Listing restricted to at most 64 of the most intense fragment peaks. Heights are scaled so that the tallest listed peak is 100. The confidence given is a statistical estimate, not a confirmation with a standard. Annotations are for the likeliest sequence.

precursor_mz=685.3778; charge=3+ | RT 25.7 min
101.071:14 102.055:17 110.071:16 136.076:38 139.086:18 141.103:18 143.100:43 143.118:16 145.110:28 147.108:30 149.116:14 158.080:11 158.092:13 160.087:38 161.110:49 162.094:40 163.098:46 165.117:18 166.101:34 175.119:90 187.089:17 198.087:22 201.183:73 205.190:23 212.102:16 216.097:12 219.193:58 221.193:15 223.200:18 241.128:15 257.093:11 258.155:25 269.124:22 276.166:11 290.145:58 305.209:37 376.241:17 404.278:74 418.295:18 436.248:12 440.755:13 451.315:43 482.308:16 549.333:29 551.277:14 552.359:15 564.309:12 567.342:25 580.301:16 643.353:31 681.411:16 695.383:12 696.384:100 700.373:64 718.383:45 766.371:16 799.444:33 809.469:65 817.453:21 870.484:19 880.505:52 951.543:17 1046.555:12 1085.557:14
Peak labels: 175.119 -> y1 +R | 276.166 -> y2 +T | 718.383 -> y7 | 817.453 -> y8 +V | 1046.555 -> y11 +GTA | 404.278 -> b1 +[+304.2054]-V | 567.342 -> b2 +Y | 696.384 -> b3 +E | 809.469 -> b4 +L | 880.505 -> b5 +A | 951.543 -> b6 +A | 158.092 -> y1-17 | 258.155 -> y2-18 | 643.353 -> y6-18 | 700.373 -> y7-18 | 799.444 -> y8-18 | 870.484 -> y9-18 | 1085.557 -> y12-18 | 549.333 -> b2-18 | 198.087 -> internal-NT-18 | 216.097 -> internal-NT | 102.055 -> imm. E | 136.076 -> imm. Y | 305.209 -> cleaved tag
ID: [+304.2054]-VYELAAGGTAVGTGLNTR
Assignment confidence: 0.99
Calculated monoisotopic mass: 2053.1111 Da
Precursor error: +0.2 ppm
Matched intensity: 47%
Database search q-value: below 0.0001
Source protein: Fumarate hydratase, mitochondrial (FH, A0A3Q1FPX0)
Position in protein: 225-242

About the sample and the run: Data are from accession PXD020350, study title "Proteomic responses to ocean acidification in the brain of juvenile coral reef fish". Sample: Acanthochromis polyacanthus. Sample conditions: material: whole brain; time: juvenile, 5 weeks old; extract: protein, tryptic peptides, SCX fractionated; mixed channels: control and elevated CO2 (short-term, long-term, inter-generational) for sensitive and tolerant parental phenotypes. For digestion, trypsin was used. MS/MS acquired on Q Exactive HF.